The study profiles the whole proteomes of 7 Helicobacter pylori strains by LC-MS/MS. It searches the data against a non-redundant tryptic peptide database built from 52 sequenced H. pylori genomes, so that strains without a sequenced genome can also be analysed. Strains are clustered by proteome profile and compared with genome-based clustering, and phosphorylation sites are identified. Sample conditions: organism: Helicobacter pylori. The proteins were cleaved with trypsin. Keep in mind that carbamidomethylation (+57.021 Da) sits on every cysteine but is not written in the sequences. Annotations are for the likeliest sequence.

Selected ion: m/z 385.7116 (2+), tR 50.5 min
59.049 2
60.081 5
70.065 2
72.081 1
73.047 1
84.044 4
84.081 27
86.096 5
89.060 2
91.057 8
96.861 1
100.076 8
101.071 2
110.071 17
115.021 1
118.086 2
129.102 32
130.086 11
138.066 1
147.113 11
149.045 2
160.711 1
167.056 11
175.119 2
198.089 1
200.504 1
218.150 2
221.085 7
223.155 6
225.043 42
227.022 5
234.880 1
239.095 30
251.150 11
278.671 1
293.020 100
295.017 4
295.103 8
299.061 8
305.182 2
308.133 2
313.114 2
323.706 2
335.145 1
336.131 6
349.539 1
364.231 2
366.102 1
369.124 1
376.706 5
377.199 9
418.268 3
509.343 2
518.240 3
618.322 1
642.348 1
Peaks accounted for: {"Imm-Q-NH3": 84.04, "Imm-K-NH3": 84.08, "Imm-L/I": 86.10, "a(1)": 101.07, "Imm-H": 110.07, "y(1)-H2O": 129.10, "y(1)-NH3": 130.09, "y(1)": 147.11, "b(2)-H2O": 198.09, "y(2)": 218.15, "y(3)": 305.18, "b(3)-H2O": 335.15, "b(3)-NH3": 336.13, "p-H2O++": 376.71, "p-NH3++": 377.20, "y(4)": 418.27}
Possible sequences:
#1 QSHLSAK, 0.98
Mods: none | Calculated monoisotopic mass: 769.4083 Da | Precursor error: +0.5 ppm | Share of listed intensity explained: 32% | Cleavages seen: 4 of 6 | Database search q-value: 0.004 | Measured neutral mass: 769.409 Da | Order taken from the database: Q1-H3